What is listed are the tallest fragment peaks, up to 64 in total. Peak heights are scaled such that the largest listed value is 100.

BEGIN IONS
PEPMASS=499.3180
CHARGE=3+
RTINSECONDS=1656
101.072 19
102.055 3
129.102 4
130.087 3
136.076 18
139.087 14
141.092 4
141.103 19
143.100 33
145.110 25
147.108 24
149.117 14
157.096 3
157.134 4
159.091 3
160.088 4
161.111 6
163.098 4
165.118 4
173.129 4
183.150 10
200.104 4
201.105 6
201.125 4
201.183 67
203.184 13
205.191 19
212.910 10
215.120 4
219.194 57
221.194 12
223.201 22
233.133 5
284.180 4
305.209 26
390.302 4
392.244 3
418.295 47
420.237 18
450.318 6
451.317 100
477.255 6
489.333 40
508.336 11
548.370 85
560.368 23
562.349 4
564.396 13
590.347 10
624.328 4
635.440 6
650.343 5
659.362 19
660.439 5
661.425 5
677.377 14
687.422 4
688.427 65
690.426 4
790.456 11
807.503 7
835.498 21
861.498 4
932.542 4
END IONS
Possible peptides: {"[iTRAQ8plex]-LAAQFIPK[iTRAQ8plex]": 0.99}
Formula: C57[13C]14H118N16[15N]2O16
Calculated monoisotopic mass: 1494.9384 Da
Bonds covered: 7 of 7
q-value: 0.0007
Protein's organism: Acanthochromis polyacanthus
Order not fixed by the main ion series: none
Peak identities: immonium Q at 101.072, cleaved tag at 305.209, a1 at 390.302, b1 at 418.295, y1 at 451.317, b2 at 489.333, y2 at 548.370, b3 at 560.368, b4 at 688.427, a5 at 807.503, b5 at 835.498

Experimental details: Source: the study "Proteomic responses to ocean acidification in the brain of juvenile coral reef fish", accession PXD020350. Sample from Acanthochromis polyacanthus. The sample: material: whole brain; time: juvenile, 5 weeks old; extract: protein, tryptic peptides, SCX fractionated; mixed channels: control and elevated CO2 (short-term, long-term, inter-generational) for sensitive and tolerant parental phenotypes. The peptides result from digestion with trypsin. Mass spectrometer: Q Exactive HF.